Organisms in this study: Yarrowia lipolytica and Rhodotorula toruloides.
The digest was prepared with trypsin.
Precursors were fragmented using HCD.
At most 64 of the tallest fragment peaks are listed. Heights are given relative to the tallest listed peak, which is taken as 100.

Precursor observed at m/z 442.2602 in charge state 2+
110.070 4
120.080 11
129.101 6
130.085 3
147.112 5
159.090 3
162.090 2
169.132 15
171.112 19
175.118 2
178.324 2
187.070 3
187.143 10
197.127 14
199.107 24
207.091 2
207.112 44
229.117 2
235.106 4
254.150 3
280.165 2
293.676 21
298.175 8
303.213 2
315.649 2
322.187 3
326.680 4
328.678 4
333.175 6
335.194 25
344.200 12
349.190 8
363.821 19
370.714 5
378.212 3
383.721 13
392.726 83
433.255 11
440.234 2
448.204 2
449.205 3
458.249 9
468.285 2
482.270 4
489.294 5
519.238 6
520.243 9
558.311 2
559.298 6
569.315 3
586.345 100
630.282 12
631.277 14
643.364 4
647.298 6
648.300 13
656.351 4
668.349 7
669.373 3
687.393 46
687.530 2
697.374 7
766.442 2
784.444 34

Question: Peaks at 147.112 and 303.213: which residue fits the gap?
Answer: Gap: 156.101 | Match: arginine (R) | Residue mass: 156.101

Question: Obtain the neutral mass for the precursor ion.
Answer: With 1.00728 as the proton mass, (m/z − 1.00728) × 2 = 882.506 Da.

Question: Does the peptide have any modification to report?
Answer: No, there is none to report.

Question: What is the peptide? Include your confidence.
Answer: VPTPWRK, 99%

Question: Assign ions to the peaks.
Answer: y1-H2O+ (129.101); y1-NH3+ (130.085); y1+ (147.112); imm. W (159.090); a2+ (169.132); int(PT-CO) (171.112); b2+ (197.127); int(PT) (199.107); b3-H2O+ (280.165); y4++ (293.676); b3+ (298.175); y2+ (303.213); y5-H2O++ (335.194); y5++ (344.200); y6-H2O++ (383.721); y6++ (392.726); precursor-H2O++ (433.255); y3+ (489.294); y4-NH3+ (569.315); y4+ (586.345); y5+ (687.393); y6+ (784.444)

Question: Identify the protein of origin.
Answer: RHTO0S01e03422g1_1 (RHTO0S_01e03422g, A0A061AEP7, Rhodotorula toruloides), residues 526 to 532; the same sequence is also encoded elsewhere (other genes: 3).

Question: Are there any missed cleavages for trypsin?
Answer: Count: 1. Location: after R6.

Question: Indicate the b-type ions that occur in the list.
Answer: b2 and b3.